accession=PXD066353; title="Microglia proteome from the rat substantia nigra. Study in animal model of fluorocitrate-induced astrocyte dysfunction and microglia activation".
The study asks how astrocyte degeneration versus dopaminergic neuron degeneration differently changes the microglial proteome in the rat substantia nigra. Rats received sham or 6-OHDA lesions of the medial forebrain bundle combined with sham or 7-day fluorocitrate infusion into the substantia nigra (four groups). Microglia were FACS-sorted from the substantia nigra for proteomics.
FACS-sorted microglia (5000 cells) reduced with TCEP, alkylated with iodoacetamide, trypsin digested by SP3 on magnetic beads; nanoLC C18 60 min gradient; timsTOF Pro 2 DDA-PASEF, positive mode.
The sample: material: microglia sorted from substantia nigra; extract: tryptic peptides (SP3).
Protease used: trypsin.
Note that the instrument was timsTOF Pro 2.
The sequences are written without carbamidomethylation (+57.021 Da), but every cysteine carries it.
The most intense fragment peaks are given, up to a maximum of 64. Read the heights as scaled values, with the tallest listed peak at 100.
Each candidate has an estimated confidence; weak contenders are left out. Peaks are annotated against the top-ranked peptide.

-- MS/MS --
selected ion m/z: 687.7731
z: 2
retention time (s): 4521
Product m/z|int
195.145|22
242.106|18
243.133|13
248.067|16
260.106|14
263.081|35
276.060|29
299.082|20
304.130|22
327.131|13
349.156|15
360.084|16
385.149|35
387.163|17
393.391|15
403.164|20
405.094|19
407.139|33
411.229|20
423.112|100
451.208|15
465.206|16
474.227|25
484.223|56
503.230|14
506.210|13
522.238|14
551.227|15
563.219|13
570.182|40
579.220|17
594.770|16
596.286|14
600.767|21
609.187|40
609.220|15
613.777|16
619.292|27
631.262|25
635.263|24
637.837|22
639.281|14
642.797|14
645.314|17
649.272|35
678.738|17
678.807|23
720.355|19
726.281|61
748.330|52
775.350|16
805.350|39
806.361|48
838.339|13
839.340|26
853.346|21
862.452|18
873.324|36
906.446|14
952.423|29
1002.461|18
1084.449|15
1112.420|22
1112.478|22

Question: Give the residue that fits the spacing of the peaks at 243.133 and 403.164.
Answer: The peaks are 160.031 apart, matching cysteine (C) with carbamidomethylation with residue mass 160.031.

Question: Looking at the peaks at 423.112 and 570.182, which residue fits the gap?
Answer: The spacing comes out at 147.070. That corresponds to phenylalanine (F), residue mass 147.068.

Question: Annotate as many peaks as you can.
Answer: 423.11 = y_3 +CDE; 570.18 = y_4 +F; 726.28 = y_6 +VG; 873.32 = y_7 +M[Oxidation]; 243.13 = b_2 +EI; 403.16 = b_3 +C; 649.27 = b_5 +VM[Oxidation]; 748.33 = b_6 +V; 805.35 = b_7 +G; 952.42 = b_8 +F; 1112.48 = b_9 +C; 609.19 = y_5-H2O; 385.15 = b_3-H2O; 484.22 = b_4-H2O; 631.26 = b_5-H2O; 304.13 = internal-M[Oxidation]VG; 407.14 = internal-CVM[Oxidation]; 506.21 = internal-CVM[Oxidation]V

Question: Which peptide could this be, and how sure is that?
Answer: EICVM[Oxidation]VGFCDE (0.99)

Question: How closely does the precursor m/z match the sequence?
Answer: Compared with the calculated m/z (687.7724), the error amounts to +1.1 ppm.

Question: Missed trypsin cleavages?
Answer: Missed sites: 0.

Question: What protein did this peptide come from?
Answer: Prosaposin (Psap, P10960), residues 262 to 272.